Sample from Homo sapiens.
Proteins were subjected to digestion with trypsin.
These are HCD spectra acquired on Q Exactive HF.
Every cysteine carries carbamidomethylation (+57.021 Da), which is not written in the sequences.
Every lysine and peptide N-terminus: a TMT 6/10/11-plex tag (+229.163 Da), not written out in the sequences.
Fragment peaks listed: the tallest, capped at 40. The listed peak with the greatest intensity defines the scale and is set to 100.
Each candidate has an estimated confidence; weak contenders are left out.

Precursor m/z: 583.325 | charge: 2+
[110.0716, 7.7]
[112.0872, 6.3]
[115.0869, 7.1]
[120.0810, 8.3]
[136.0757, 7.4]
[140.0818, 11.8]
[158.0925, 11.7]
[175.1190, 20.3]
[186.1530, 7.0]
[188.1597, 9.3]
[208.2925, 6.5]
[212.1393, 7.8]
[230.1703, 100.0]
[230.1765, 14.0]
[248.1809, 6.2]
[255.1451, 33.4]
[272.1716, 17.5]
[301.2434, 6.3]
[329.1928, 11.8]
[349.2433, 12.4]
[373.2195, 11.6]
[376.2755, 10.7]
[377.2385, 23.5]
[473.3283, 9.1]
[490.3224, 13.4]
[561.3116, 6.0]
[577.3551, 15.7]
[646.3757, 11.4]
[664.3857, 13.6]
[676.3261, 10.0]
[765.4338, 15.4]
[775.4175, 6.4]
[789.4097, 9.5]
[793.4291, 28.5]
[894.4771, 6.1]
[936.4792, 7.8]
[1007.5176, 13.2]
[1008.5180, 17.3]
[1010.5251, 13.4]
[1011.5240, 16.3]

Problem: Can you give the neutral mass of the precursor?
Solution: It is 1164.635 Da, since (m/z − 1.00728) × 2 gives that value.

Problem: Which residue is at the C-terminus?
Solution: It is arginine (R).

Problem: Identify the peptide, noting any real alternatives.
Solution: FLSSETPR - 99%

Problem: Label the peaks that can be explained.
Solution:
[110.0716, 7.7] ?
[112.0872, 6.3] imm R-NH3
[115.0869, 7.1] ?
[120.0810, 8.3] imm F
[136.0757, 7.4] ?
[140.0818, 11.8] ?
[158.0925, 11.7] y_1-NH3
[175.1190, 20.3] y_1
[186.1530, 7.0] ?
[188.1597, 9.3] ?
[208.2925, 6.5] ?
[212.1393, 7.8] ?
[230.1703, 100.0] cleaved tag
[230.1765, 14.0] ?
[248.1809, 6.2] ?
[255.1451, 33.4] y_2-NH3
[272.1716, 17.5] y_2
[301.2434, 6.3] ?
[329.1928, 11.8] ?
[349.2433, 12.4] a_1
[373.2195, 11.6] y_3
[376.2755, 10.7] ?
[377.2385, 23.5] b_1
[473.3283, 9.1] ?
[490.3224, 13.4] b_2
[561.3116, 6.0] ?
[577.3551, 15.7] b_3
[646.3757, 11.4] b_4-H2O
[664.3857, 13.6] b_4
[676.3261, 10.0] y_6
[765.4338, 15.4] a_5
[775.4175, 6.4] b_5-H2O
[789.4097, 9.5] y_7
[793.4291, 28.5] b_5
[894.4771, 6.1] b_6
[936.4792, 7.8] ?
[1007.5176, 13.2] ?
[1008.5180, 17.3] ?
[1010.5251, 13.4] ?
[1011.5240, 16.3] ?

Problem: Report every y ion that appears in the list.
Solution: y1, y2, y3, y6 and y7.

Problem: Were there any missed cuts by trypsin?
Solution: Count: 0.